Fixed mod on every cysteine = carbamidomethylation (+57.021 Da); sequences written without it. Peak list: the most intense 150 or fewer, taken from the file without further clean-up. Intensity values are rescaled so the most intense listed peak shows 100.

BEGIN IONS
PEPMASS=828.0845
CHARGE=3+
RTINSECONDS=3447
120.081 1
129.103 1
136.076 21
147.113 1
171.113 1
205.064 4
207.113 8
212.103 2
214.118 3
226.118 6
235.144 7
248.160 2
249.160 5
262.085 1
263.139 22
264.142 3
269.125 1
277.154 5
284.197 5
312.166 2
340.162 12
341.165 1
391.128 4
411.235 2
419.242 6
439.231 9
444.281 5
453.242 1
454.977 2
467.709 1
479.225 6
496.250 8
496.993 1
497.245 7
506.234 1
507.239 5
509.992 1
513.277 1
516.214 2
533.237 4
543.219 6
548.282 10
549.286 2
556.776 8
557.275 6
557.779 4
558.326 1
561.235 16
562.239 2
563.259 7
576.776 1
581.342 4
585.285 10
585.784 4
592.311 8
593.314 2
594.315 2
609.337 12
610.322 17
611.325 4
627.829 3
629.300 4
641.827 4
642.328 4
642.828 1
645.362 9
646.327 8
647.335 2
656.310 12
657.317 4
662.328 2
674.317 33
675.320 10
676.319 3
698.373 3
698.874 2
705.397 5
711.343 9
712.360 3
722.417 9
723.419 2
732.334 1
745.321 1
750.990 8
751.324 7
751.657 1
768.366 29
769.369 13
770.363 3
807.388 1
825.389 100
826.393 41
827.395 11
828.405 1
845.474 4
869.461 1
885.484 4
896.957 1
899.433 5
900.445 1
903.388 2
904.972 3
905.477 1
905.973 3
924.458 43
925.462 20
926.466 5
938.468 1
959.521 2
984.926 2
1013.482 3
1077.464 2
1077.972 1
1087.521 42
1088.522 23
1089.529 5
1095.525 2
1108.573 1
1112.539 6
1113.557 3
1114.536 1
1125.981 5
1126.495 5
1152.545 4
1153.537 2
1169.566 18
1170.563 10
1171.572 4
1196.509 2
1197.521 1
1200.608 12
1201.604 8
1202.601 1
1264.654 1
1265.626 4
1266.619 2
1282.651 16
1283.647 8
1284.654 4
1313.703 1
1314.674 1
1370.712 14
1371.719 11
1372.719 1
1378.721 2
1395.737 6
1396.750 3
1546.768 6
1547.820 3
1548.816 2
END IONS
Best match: M[+15.9949]GGEGLLPQNVGLLYVGGYERPF - 99%
Mods: oxidation on M1 | Formula: C113H172N28O33S | Error: -1.8 ppm | Share of listed intensity explained: 76% | Species: Homo sapiens | Observed mass: 2481.232 Da
Labelled peaks:
263.14 y2 +PF
419.24 y3 +R
548.28 y4 +E
711.34 y5 +Y
768.37 y6 +G
825.39 y7 +G
924.46 y8 +V
1087.52 y9 +Y
1200.61 y10 +L
1313.70 y11 +L
1370.71 y12 +G
904.97 y16++
205.06 b2 +M[+15.9949]G
262.09 b3 +G
391.13 b4 +E
561.24 b6 +GL
674.32 b7 +L
899.43 b9 +PQ
1013.48 b10 +N
1112.54 b11 +V
1169.57 b12 +G
1282.65 b13 +L
1395.74 b14 +L
807.39 y7-H2O
543.22 b6-H2O
610.32 b7-CH4SO
656.31 b7-H2O
1095.53 b11-NH3
1152.55 b12-NH3
1264.65 b13-H2O
1265.63 b13-NH3
1378.72 b14-NH3
533.24 a6
646.33 a7
171.11 internal-GL
214.12 internal-NV
226.12 internal-PQ
249.16 internal-LY-CO
277.15 internal-LY
284.20 internal-GLL
340.16 internal-PQN
439.23 internal-PQNV
453.24 internal-LPQN
496.25 internal-PQNVG
506.23 internal-GYER
609.34 internal-PQNVGL
120.08 immonium F
136.08 immonium Y
264.14 y2 M+1
341.17 internal-PQN M+1
549.29 y4 M+1
562.24 b6 M+1
611.33 b7-CH4SO M+1
647.34 a7 M+1
657.32 b7-H2O M+1
675.32 b7 M+1
676.32 b7 M+2
769.37 y6 M+1
826.39 y7 M+1
827.40 y7 M+2
828.41 y7 M+3
905.48 y16++ M+1
925.46 y8 M+1
926.47 y8 M+2
1088.52 y9 M+1
1089.53 y9 M+2
1170.56 b12 M+1
1171.57 b12 M+2
1201.60 y10 M+1
1202.60 y10 M+2
1266.62 b13-NH3 M+1
1283.65 b13 M+1
1284.65 b13 M+2
1371.72 y12 M+1
1372.72 y12 M+2
1396.75 b14 M+1

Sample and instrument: The sample comes from Homo sapiens. Fragmentation type: HCD.